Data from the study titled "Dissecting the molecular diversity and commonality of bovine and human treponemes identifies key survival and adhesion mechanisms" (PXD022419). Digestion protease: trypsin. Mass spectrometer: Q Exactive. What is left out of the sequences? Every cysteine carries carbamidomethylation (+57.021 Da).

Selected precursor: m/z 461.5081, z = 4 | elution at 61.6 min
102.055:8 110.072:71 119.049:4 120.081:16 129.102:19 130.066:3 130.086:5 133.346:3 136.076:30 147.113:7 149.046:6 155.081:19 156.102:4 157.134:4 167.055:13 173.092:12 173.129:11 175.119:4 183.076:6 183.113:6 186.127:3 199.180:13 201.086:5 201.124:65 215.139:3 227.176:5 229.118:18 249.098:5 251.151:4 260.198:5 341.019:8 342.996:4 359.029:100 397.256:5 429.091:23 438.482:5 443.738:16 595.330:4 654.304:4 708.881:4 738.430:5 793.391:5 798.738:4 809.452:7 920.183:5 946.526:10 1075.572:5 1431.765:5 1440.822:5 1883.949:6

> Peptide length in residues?
It has 16 residues.

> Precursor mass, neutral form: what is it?
Multiplying (m/z − 1.00728) by 4 gives a neutral mass of 1842.003 Da.

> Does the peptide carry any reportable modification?
The answer is no.

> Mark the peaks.
a1 at 102.055 | H immonium at 110.072 | y1-H2O at 129.102 | y1-NH3 at 130.086 | y1 at 147.113 | a2 at 173.092 | b2-H2O at 183.076 | b2 at 201.086 | y2 at 260.198 | y3 at 397.256 | y12^2 at 708.881 | y6 at 738.430 | y7 at 809.452 | y8 at 946.526 | y9 at 1075.572

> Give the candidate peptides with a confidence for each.
EALLDILEHANVQHLK (almost certain)

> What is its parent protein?
Galactokinase (galK, A0A0B7GWT2, Treponema phagedenis), residues 147 to 162.

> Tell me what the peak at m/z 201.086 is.
The peak at m/z 201.086 is assigned to b2, which represents the first 2 residues (EA), charge 1+.